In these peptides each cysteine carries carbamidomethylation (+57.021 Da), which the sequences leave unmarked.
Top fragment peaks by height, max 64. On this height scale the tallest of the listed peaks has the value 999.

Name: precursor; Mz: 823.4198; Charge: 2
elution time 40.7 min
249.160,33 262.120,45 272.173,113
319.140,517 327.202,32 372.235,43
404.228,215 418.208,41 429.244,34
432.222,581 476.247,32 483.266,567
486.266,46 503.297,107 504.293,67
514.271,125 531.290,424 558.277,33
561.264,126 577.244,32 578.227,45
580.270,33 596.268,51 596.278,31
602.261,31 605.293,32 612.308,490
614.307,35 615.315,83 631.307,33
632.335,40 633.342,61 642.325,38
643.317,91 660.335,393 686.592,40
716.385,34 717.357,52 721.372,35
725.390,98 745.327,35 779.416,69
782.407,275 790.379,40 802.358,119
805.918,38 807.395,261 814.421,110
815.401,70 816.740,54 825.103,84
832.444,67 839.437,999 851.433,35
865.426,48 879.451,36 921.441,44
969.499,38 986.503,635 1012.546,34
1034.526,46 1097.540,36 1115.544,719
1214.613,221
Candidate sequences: {"GFNIVEFGGIEPNPR": "confident"}
Monoisotopic mass: 1644.8260 Da | Mass error: -0.6 ppm | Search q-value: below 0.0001 | Precursor neutral mass: 1644.825 Da | Order not shown by the fragments: G1-F2, P12-N13, P14-R15
Marked peaks:
* 262.12 = int FN
* 272.17 = y2
* 319.14 = b3
* 327.20 = int NIV
* 404.23 = a4
* 432.22 = b4
* 483.27 = y4
* 503.30 = a5
* 531.29 = b5
* 558.28 = y10++
* 612.31 = y5
* 632.34 = a6
* 642.33 = b6-H2O
* 660.34 = b6
* 721.37 = y13++
* 725.39 = y6
* 782.41 = y7
* 790.38 = b7-NH3
* 807.40 = b7
* 814.42 = p-H2O++
* 839.44 = y8
* 921.44 = b9
* 986.50 = y9
* 1034.53 = b10
* 1097.54 = y10-H2O
* 1115.54 = y10
* 1214.61 = y11

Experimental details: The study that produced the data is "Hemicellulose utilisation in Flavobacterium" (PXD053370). The sample derives from Flavobacterium sp. F52. Recorded for this sample: strain: DSM2064 (UW101); material: whole cells; medium: minimal A medium with xyloglucan. Proteins were digested with trypsin. The mass spectrometer was Orbitrap Fusion.